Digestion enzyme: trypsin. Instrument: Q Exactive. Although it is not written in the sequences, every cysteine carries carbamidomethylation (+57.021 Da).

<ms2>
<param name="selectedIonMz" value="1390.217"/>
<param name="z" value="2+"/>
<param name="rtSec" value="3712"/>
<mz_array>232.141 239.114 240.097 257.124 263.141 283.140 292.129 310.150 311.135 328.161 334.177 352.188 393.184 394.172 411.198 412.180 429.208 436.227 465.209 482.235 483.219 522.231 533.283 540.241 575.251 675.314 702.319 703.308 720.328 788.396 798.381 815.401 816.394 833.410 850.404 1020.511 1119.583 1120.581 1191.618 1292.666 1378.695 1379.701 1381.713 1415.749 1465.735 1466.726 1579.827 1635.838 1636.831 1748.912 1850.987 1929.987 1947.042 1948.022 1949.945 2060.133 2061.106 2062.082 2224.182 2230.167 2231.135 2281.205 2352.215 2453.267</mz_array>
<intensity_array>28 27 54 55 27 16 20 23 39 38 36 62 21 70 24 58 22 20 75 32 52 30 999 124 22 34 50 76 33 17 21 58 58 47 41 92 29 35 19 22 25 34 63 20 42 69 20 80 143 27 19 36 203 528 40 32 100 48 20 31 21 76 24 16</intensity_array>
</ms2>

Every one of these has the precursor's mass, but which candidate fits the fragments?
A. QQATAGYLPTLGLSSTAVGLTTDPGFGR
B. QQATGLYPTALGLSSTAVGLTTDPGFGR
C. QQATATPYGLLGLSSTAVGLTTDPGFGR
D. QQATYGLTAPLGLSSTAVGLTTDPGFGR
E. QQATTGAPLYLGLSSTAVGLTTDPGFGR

A, peptide QQATAGYLPTLGLSSTAVGLTTDPGFGR. Matched b and y ions: 17 for A, 13 for B, 13 for C, 13 for D and 13 for E.

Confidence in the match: 0.99
Ions assigned: 232.141: y2+, 436.227: y4+, 533.283: y5+, 850.404: y8+, 1020.511: y10+, 1119.583: y11+, 1378.695: y14+, 1465.735: y15+, 1635.838: y17+, 1748.912: y18+, 1947.042: y20+, 2060.133: y21+, 257.124: b2+, 328.161: b3+, 429.208: b4+, 720.328: b7+, 833.410: b8+, 1929.987: y20-NH3+, 239.114: b2-H2O+, 240.097: b2-NH3+, 310.150: b3-H2O+, 311.135: b3-NH3+, 411.198: b4-H2O+, 412.180: b4-NH3+, 482.235: b5-H2O+, 483.219: b5-NH3+, 540.241: b6-NH3+, 702.319: b7-H2O+, 703.308: b7-NH3+, 815.401: b8-H2O+, 816.394: b8-NH3+, 1381.713: precursor-NH3++, 292.129: int(AGY), 334.177: int(GYL), 1120.581: y11+ isotope, 1379.701: y14+ isotope, 1466.726: y15+ isotope, 1636.831: y17+ isotope